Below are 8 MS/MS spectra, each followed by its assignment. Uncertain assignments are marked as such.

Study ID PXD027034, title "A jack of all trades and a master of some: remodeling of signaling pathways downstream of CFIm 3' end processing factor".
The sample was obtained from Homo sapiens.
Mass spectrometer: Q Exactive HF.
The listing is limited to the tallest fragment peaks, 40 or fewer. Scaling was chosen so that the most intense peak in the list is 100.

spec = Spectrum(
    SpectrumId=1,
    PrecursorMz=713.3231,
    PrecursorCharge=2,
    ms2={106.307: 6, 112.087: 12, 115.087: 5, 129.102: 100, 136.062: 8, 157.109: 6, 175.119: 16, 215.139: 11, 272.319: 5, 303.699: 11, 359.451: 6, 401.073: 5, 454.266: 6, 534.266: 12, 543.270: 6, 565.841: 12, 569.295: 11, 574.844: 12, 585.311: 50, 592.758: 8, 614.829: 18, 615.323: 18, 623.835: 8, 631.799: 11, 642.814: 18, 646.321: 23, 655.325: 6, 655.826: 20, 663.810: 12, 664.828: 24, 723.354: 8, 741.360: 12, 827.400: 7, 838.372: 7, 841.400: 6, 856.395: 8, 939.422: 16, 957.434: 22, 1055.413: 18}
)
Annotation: 175.119 is y1 +R, 585.311 is y5, 1055.413 is y9, 157.109 is y1-H2O, 741.360 is y7-H3PO4, 856.395 is y8-H3PO4, 957.434 is y9-H3PO4, 543.270 is y10-H3PO4^2, 454.266 is b4-H2O, 569.295 is b5-H2O, 215.139 is a2, 112.087 is imm R-NH3
Top hit: ELKTDSS[Phospho]PNQAR
Probability correct: 0.80
Next best: ELKTDS[Phospho]SPNQAR 0.20
The doubt is over which residue is modified.

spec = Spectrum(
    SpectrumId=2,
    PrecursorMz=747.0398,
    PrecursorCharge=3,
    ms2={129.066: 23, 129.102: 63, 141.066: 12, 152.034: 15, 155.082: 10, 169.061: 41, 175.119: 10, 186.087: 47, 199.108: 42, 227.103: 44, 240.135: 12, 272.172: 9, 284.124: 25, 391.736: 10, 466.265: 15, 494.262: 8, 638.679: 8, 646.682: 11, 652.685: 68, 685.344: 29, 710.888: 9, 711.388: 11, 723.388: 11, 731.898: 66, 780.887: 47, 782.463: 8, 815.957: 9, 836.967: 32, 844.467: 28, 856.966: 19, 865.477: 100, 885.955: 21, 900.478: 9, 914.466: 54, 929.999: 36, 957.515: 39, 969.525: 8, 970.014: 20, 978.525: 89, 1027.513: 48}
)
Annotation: no assignments
Top hit: not identified

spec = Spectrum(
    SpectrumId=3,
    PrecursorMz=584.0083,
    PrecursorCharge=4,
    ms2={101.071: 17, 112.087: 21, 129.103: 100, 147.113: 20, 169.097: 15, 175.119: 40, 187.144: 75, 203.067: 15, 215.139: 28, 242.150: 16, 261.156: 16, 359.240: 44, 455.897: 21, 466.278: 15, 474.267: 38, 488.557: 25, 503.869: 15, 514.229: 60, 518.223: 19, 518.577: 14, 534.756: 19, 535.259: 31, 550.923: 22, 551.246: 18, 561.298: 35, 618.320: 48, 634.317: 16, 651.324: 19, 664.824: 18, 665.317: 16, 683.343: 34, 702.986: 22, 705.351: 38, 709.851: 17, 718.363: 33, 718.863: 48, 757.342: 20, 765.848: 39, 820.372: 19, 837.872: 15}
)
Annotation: no assignments
Top hit: no confident match

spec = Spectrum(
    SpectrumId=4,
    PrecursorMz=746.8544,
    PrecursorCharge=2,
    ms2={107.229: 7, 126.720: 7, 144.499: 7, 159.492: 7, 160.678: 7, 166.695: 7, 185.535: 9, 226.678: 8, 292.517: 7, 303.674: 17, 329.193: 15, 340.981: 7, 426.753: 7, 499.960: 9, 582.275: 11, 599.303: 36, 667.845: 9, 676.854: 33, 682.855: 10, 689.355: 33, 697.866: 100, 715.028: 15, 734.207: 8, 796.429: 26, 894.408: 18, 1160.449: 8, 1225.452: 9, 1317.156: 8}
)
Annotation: no assignments
Top hit: unknown

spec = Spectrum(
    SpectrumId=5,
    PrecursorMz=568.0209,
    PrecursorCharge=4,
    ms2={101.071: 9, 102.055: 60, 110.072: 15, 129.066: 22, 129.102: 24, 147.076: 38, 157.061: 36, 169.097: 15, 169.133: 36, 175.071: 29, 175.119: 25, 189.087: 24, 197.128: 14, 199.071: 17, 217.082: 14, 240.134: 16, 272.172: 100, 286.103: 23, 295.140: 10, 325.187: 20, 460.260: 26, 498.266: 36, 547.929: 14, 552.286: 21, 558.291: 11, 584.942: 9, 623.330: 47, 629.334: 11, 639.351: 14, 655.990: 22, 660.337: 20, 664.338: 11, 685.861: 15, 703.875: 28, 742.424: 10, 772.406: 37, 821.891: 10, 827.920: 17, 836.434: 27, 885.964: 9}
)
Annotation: 175.119 is y1 +R, 272.172 is y2 +P, 498.266 is y4 +PE, 547.929 is y13^3, 655.990 is y16^3 +PVQ, 175.071 is b2 +SS, 664.338 is y6-H3PO4, 639.351 is y11-H3PO4^2, 703.875 is y12-H3PO4^2, 772.406 is y13-H3PO4^2, 836.434 is y14-H3PO4^2, 157.061 is b2-H2O, 286.103 is b3-H2O, 147.076 is a2, 169.133 is PV-CO internal, 189.087 is SE-CO internal, 197.128 is PV internal, 199.071 is SE-H2O internal, 217.082 is SE internal, 325.187 is PVQ internal, 101.071 is imm Q, 102.055 is imm E, 110.072 is imm H
Top hit: SSEPVQHEESIRKPS[Phospho]PEPR
Probability correct: 0.90
Next best: SSEPVQHEES[Phospho]IRKPSPEPR 0.10
The doubt is over which residue is modified.
Molecular formula: C92H150N29O36P | Theoretical neutral mass: 2268.0536 Da | Cleavages seen: 6 of 18 | Residues whose order the peaks leave open: P4-Q6, H7-S15, P16-E17

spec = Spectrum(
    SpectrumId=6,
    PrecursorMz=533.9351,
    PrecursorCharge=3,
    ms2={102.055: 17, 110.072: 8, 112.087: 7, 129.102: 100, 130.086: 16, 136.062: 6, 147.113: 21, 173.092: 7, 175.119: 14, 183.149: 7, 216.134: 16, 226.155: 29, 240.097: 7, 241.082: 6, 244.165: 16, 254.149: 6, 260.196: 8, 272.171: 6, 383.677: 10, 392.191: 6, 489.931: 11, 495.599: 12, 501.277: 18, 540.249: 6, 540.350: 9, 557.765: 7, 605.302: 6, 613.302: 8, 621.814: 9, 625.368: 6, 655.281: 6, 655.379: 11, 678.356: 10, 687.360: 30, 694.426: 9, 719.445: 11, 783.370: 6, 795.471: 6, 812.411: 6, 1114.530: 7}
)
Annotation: no assignments
Top hit: not identified

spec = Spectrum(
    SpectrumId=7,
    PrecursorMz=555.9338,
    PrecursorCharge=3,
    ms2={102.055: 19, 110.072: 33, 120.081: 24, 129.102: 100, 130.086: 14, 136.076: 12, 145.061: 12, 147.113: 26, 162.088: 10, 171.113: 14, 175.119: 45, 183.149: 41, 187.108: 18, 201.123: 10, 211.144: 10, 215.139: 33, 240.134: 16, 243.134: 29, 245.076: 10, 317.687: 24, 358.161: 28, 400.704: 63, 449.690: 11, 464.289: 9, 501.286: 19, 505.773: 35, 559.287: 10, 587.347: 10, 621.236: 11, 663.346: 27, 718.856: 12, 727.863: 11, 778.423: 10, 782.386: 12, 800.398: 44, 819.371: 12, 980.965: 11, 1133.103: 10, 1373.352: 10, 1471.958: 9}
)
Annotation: 175.119 is y1 +R, 449.690 is y7^2, 243.134 is b2 +IE, 358.161 is b3 +D, 501.286 is y4-H3PO4, 800.398 is y7-H3PO4, 400.704 is y7-H3PO4^2, 505.773 is y9-H3PO4^2, 663.346 is y12-H3PO4^2, 727.863 is y13-H3PO4^2, 215.139 is a2, 102.055 is imm E
Top hit: IEDVTPIPSDS[Phospho]TRR
Probability correct: 0.50
Next best: IEDVTPIPSDST[Phospho]RR 0.25; IEDVTPIPS[Phospho]DSTRR 0.20
The doubt is over which residue is modified.

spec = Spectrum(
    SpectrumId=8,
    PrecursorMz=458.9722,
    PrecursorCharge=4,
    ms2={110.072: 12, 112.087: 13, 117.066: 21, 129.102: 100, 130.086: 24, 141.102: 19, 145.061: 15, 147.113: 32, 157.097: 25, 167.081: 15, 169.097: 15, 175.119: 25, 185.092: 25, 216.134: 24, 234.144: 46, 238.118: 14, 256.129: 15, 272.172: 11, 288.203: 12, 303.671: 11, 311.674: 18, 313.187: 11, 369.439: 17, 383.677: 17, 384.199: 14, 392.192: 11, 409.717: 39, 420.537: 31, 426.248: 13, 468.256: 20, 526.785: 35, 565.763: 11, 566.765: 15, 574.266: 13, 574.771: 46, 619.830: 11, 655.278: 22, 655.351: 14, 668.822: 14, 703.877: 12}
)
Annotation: no assignments
Top hit: unidentified